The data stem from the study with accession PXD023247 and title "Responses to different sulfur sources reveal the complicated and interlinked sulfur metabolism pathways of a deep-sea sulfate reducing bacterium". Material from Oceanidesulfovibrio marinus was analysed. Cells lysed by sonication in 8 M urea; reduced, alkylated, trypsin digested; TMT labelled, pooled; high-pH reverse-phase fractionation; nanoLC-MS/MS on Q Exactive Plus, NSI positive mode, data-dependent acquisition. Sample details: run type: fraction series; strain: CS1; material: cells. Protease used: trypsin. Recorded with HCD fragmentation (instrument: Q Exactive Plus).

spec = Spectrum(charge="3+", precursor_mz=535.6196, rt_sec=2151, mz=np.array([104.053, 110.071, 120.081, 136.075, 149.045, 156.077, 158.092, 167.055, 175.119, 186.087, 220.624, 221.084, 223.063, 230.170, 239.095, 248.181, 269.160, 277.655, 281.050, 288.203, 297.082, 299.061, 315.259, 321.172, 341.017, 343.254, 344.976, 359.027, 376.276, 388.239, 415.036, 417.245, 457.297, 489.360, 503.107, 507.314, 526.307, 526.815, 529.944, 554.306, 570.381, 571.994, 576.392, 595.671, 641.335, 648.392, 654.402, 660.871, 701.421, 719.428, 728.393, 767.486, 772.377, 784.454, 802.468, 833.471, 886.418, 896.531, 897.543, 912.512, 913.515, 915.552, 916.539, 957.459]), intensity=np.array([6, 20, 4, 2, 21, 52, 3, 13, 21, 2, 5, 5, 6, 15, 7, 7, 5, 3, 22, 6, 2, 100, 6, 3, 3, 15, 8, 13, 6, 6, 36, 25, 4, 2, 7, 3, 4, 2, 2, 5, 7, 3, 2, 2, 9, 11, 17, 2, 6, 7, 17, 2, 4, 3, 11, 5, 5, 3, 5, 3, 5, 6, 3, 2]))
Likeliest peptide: (+229.16)-SAFLANMSHELR (confidence 65%); or (+229.16)-SAFLANMSHEIR (confidence 35%)
Neutral mass: 1603.837 Da
Fragment assignments (top candidate):
417.245 → y3
175.119 → y1
110.071 → H immonium
230.170 → cleaved tag
648.392 → b4
641.335 → y5
719.428 → b5
104.053 → M immonium
388.239 → b2
288.203 → y2
701.421 → b5-H2O
833.471 → b6
886.418 → y7
554.306 → y4
120.081 → F immonium
772.377 → y6
277.655 → y4^2+
158.092 → y1-NH3
507.314 → a3
321.172 → y5^2+
957.459 → y8
529.944 → precursor-NH3^3+